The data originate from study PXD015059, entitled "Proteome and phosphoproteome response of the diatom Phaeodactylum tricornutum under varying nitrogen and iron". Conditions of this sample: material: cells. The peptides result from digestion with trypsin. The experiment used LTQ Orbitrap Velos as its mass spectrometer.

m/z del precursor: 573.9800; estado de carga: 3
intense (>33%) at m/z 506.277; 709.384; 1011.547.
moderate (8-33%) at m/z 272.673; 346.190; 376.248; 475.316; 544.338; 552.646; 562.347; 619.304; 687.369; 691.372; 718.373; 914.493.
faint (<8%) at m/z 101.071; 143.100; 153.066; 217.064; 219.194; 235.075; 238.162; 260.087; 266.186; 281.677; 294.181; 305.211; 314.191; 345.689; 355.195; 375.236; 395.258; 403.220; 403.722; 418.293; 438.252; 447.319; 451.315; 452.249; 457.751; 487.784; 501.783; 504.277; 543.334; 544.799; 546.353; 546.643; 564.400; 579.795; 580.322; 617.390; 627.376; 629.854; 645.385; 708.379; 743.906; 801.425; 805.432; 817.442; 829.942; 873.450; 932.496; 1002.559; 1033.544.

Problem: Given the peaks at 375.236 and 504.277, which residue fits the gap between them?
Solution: Between the peaks lies a gap of 129.041, matching glutamate (E), for which the residue mass is 129.043.

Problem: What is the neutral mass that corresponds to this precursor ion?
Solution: 1718.918 Da, obtained as 3 × (m/z − 1.00728).

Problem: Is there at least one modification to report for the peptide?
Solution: Yes - an iTRAQ 8-plex tag on the N-terminus and oxidation on M4.

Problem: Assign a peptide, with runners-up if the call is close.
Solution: [+304.2054]-AVSM[+15.9949]PPVVDESLR
Confidence in the match: 99%

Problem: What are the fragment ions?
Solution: 217.064 int(SM[+15.9949]-H2O), 235.075 int(SM[+15.9949]), 294.181 int(PPV), 305.211 tag ion, 375.236 y3, 376.248 b1, 447.319 a2, 457.751 y8 2+, 475.316 b2, 504.277 y4, 506.277 y9 2+, 544.338 b3-H2O, 552.646 p-CH4SO 3+, 562.347 b3, 579.795 y10 2+, 619.304 y5, 645.385 b4-CH4SO, 691.372 b4-H2O, 709.384 b4, 718.373 y6, 817.442 y7, 914.493 y8, 1002.559 b7, 1011.547 y9

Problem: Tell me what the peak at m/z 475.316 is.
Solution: The peak at m/z 475.316 is assigned to b2, which represents the first 2 residues (AV), charge 1+.